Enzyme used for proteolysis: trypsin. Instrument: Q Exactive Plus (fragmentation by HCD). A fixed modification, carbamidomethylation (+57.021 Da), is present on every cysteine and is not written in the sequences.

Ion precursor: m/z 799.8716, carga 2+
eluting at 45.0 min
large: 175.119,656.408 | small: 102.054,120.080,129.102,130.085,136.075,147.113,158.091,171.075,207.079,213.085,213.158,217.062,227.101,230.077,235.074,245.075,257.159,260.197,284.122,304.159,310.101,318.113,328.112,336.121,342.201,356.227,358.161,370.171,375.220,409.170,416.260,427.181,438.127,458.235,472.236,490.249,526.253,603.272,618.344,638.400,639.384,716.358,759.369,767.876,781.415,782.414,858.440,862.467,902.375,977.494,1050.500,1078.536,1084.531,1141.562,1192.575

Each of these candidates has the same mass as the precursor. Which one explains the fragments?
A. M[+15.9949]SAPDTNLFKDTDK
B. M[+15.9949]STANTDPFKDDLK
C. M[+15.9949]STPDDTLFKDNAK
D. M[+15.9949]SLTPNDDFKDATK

Result: B, M[+15.9949]STANTDPFKDDLK.

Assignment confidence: near certain
Peak identities: 862.467 -> y7 | 129.102 -> y1-H2O | 147.113 -> y1 | 260.197 -> y2 | 235.074 -> b2 | 130.085 -> y1-NH3 | 318.113 -> b3-H2O | 490.249 -> y4 | 1078.536 -> y9 | 120.080 -> immonium F | 767.876 -> precursor-CH4SO 2+ | 1192.575 -> y10 | 336.121 -> b3 | 977.494 -> y8 | 618.344 -> y5 | 472.236 -> y4-H2O | 217.062 -> b2-H2O | 207.079 -> a2 | 375.220 -> y3 | 171.075 -> b2-CH4SO